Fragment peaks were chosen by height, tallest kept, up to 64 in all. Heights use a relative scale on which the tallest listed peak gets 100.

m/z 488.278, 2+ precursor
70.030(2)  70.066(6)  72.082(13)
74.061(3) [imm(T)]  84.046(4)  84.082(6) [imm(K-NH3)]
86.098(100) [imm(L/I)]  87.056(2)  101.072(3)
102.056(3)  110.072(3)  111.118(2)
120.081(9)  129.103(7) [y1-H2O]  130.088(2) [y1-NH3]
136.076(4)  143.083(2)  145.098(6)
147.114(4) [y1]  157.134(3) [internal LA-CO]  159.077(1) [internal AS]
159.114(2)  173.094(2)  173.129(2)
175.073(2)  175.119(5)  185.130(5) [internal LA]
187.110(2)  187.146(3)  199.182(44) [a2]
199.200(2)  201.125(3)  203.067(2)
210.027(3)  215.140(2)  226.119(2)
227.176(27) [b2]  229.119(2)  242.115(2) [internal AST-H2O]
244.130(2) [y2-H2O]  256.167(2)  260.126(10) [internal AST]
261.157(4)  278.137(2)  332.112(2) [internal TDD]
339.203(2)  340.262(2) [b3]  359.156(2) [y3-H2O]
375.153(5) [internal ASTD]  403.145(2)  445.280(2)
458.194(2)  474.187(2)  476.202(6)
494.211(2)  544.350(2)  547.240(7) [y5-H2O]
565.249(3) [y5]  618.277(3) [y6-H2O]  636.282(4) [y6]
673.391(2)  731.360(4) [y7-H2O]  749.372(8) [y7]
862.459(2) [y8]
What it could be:
* ILLASTDDK: 80%

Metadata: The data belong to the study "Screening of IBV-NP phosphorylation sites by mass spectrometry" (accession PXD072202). Species listed for the study: Influenza B virus and Influenza B virus (B/Yamanashi/61/2008). The study asks how the cellular phosphatase PPM1G regulates influenza virus nucleoprotein (NP) phosphorylation, polymerization and degradation during viral replication. This dataset is a single in-gel digest run used to map phosphorylation sites on influenza B virus NP. Conditions of this sample: strain: B/Yamanashi/61/2008; extract: in-gel tryptic digest. Digestion protease: trypsin. Mass spectrometer used: Q Exactive.